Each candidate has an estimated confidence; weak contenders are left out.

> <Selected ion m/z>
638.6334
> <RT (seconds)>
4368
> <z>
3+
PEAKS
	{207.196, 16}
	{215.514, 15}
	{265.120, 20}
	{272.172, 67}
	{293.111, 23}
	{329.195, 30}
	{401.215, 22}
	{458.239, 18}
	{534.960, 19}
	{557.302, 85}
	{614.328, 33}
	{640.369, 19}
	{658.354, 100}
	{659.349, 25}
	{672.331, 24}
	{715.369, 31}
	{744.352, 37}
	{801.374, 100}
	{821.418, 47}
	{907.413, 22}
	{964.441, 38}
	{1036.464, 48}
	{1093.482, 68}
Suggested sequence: [Carbamidomethyl]-RLSEEEYEYTGVEPR [25%]; RLSE[Carbamidomethyl]EEYEYTGVEPR [20%]; RLSEE[Carbamidomethyl]EYEYTGVEPR [20%]; other [35%]
Measured neutral mass: 1912.878 Da
Labelled peaks (best match):
272.172,y2
401.215,y3
557.302,y5
658.354,y6
821.418,y7
672.331,b5
801.374,b6
964.441,b7
1093.482,b8
265.120,internal YT
293.111,internal EY

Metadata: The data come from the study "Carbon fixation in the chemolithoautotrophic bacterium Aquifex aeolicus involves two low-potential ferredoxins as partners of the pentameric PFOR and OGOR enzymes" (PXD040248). The biological source of the sample is Aquifex aeolicus. Sample conditions: strain: VF5; material: cells; medium: SME mineral medium with H2/CO2 and thiosulfate; time: late exponential phase; extract: soluble fraction. Protease used: trypsin. Which instrument and fragmentation? Q Exactive and HCD.